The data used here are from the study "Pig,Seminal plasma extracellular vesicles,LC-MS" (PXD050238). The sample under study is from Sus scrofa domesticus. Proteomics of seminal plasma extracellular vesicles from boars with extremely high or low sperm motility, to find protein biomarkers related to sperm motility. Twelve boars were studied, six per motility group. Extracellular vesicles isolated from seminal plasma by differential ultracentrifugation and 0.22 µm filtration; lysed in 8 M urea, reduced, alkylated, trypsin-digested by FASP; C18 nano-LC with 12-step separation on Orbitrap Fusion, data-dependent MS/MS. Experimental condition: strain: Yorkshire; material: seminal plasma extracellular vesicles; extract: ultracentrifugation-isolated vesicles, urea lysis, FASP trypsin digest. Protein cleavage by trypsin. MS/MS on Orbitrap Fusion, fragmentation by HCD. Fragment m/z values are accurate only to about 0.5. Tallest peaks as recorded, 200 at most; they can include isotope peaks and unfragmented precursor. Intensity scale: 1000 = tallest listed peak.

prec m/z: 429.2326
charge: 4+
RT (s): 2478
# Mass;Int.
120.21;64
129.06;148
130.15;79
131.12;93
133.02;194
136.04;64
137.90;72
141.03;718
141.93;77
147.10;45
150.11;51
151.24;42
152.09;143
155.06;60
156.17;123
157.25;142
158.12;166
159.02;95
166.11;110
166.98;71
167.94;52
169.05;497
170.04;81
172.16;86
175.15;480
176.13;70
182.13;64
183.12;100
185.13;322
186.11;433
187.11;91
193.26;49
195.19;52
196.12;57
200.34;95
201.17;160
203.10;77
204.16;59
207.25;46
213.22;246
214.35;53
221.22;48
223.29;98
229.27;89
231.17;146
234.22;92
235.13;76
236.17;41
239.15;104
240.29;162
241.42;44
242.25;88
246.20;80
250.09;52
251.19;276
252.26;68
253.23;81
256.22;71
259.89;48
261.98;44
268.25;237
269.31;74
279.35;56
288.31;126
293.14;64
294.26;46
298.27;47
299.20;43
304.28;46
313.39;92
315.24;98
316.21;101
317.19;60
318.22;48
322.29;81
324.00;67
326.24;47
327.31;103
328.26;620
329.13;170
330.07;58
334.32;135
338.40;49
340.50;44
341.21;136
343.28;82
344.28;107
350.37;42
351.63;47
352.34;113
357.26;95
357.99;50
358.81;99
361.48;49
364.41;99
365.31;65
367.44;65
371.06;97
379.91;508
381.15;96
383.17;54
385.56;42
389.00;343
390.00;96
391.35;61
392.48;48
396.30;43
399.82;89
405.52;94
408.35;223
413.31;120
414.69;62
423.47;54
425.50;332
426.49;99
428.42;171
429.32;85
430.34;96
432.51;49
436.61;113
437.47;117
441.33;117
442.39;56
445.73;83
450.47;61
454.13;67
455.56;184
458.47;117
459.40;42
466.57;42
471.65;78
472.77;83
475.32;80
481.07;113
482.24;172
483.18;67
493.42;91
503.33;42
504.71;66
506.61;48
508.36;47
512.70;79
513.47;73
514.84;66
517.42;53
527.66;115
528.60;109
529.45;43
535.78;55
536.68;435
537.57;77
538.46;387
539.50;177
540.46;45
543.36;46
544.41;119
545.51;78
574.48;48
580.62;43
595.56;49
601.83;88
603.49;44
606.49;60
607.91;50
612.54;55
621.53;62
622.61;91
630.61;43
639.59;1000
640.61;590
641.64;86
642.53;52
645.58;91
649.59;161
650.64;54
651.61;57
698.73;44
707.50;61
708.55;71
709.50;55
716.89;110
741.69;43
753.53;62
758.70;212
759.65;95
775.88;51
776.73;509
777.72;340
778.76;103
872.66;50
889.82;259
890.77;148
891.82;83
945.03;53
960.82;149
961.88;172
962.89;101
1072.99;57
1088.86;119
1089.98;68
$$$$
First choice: ANPDDLQALHTLHLR - secure
Molecular formula: C74H120N24O23
Monoisotopic mass: 1712.8958 Da
Explained intensity: 21%
Backbone bonds with an ion: 11 of 14
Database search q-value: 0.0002
Precursor neutral mass: 1712.901 Da
Fragment ions: 175.15 [y1+], 288.31 [y2+], 425.50 [y3+], 639.59 [y5+], 776.73 [y6+], 389.00 [y6++], 889.82 [y7+], 445.73 [y7++], 960.82 [y8+], 481.07 [y8++], 1088.86 [y9+], 601.83 [y10++], 716.89 [y12++], 186.11 [b2+], 645.58 [b12++], 538.46 [y4+ or b10++], 426.49 [y3+ M+1], 890.77 [y7+ M+1], 1089.98 [y9+ M+1]